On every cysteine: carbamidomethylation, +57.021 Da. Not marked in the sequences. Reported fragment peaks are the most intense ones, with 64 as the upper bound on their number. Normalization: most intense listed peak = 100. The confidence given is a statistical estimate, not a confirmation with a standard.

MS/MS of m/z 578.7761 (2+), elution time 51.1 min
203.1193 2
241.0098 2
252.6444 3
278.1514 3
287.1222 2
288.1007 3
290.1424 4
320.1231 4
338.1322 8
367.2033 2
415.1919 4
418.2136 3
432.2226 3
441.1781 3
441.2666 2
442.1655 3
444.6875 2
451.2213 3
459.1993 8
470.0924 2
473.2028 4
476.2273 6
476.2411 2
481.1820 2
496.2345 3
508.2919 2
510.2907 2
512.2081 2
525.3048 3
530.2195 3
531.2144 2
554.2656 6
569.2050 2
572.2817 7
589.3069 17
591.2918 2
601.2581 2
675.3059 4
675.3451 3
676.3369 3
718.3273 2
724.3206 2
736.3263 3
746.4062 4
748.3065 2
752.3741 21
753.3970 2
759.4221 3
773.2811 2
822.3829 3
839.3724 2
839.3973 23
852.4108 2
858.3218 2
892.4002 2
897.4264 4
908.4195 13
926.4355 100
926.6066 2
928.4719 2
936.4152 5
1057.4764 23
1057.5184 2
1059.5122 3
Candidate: VMSSYLWDR, 99%
PTMs: none; Chemical formula: C52H77N13O15S; Precursor mass error: -0.5 ppm; Bond coverage: 7 of 8
Peak identities: a2 = 203.1193; y2 = 290.1424; int. SSY-H2O = 320.1231; int. SSY = 338.1322; int. SSYL = 451.2213; y3-NH3 = 459.1993; y3 = 476.2273; y4-NH3 = 572.2817; y4 = 589.3069; y5 = 752.3741; y6-NH3 = 822.3829; y6 = 839.3973; y7-H2O = 908.4195; y7 = 926.4355; y8 = 1057.4764

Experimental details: Protein digestion was performed with trypsin. Data acquired on timsTOF Pro.